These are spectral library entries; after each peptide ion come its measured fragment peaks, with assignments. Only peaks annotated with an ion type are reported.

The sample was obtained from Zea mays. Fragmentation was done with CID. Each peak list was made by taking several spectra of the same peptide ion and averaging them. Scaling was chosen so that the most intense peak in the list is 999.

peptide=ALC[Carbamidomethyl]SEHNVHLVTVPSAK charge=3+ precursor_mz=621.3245
pico 345.1527 intens. 89 b3
pico 384.2171 intens. 88 y4-H2O
pico 402.2277 intens. 750 y4
pico 476.2772 intens. 100 y9²⁺
pico 501.2957 intens. 113 y5
pico 524.7277 intens. 331 b9²⁺
pico 559.9420 intens. 478 y15³⁺
pico 581.2688 intens. 248 b10²⁺
pico 597.6358 intens. 278 y16³⁺
pico 602.3418 intens. 397 y6
pico 615.3121 intens. 75 parent-H2O³⁺
pico 630.8005 intens. 139 b11²⁺
pico 651.3599 intens. 253 y12²⁺
pico 672.3204 intens. 209 b12-H2O²⁺
pico 681.3248 intens. 149 b12²⁺
pico 701.4081 intens. 583 y7
pico 715.8793 intens. 172 y13²⁺
pico 721.8523 intens. 126 b13-H2O²⁺
pico 759.3957 intens. 611 y14²⁺
pico 812.3227 intens. 123 b7
pico 814.4913 intens. 399 y8
pico 830.4062 intens. 97 y15-H2O²⁺
pico 830.9015 intens. 166 y15-NH3²⁺
pico 839.4107 intens. 999 y15²⁺
pico 911.3911 intens. 255 b8
pico 951.5478 intens. 162 y9
Confidence: 99%

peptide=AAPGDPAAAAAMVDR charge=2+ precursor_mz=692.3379
pico 240.1276 intens. 31 b3
pico 284.1227 intens. 11 DPA internal
pico 412.1748 intens. 28 b5
pico 486.7457 intens. 42 y10²⁺
pico 520.2506 intens. 21 y4
pico 544.2533 intens. 14 y11²⁺
pico 591.2849 intens. 79 y5
pico 612.7811 intens. 21 y13-NH3²⁺
pico 621.2910 intens. 999 y13²⁺
pico 656.8122 intens. 65 y14²⁺
pico 662.3203 intens. 62 y6
pico 733.3546 intens. 122 y7
pico 804.3875 intens. 107 y8
pico 875.4268 intens. 55 y9
pico 972.4765 intens. 366 y10
pico 995.4501 intens. 15 b12
pico 1087.5011 intens. 60 y11
pico 1144.5312 intens. 54 y12
pico 1241.5718 intens. 31 y13
Confidence: 99%

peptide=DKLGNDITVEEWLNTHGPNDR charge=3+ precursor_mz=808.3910
pico 357.2026 intens. 447 b3
pico 669.8075 intens. 296 y11²⁺
pico 695.3060 intens. 489 y6
pico 756.3780 intens. 364 b7
pico 796.3566 intens. 429 y7
pico 802.3711 intens. 853 parent-H2O³⁺
pico 834.3754 intens. 380 y14²⁺
pico 890.9199 intens. 431 y15²⁺
pico 910.3945 intens. 464 y8
pico 1005.4617 intens. 313 y17²⁺
pico 1033.9656 intens. 999 y18²⁺
pico 1090.5134 intens. 912 y19²⁺
pico 1214.5817 intens. 169 b11
Confidence: 99%